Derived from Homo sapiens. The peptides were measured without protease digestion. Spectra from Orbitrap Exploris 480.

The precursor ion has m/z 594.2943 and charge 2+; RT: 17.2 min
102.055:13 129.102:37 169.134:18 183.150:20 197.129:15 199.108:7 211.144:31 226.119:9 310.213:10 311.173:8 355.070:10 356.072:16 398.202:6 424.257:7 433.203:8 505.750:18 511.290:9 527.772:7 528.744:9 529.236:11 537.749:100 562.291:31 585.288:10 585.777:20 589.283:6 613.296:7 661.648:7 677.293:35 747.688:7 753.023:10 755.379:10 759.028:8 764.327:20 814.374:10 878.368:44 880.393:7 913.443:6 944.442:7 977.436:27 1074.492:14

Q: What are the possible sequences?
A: LPVNSPM[+15.9949]NKGD, probability 99%

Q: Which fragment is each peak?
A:
- 433.20: y_4
- 677.29: y_6
- 764.33: y_7
- 878.37: y_8
- 977.44: y_9
- 1074.49: y_10
- 537.75: y_10^2
- 211.14: b_2
- 310.21: b_3
- 424.26: b_4
- 511.29: b_5
- 755.38: b_7
- 527.77: b_10^2
- 613.30: y_6-CH4SO
- 814.37: y_8-CH4SO
- 913.44: y_9-CH4SO
- 505.75: y_10-CH4SO^2
- 528.74: y_10-H2O^2
- 529.24: y_10-NH3^2
- 183.15: a_2
- 562.29: parent-CH4SO^2
- 585.29: parent-H2O^2
- 585.78: parent-NH3^2
- 169.13: int(PV-CO)
- 197.13: int(PV)
- 311.17: int(PVN)
- 398.20: int(PVNS)

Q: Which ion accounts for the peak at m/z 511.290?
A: m/z 511.290 represents b_5, namely the first 5 residues (LPVNS), charge 1+.

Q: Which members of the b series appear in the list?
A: b2, b3, b4, b5, b7 and b10.

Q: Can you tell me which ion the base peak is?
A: The ion observed at m/z 537.749 is y_10^2. It represents the last 10 residues (PVNSPMNKGD), charge 2+.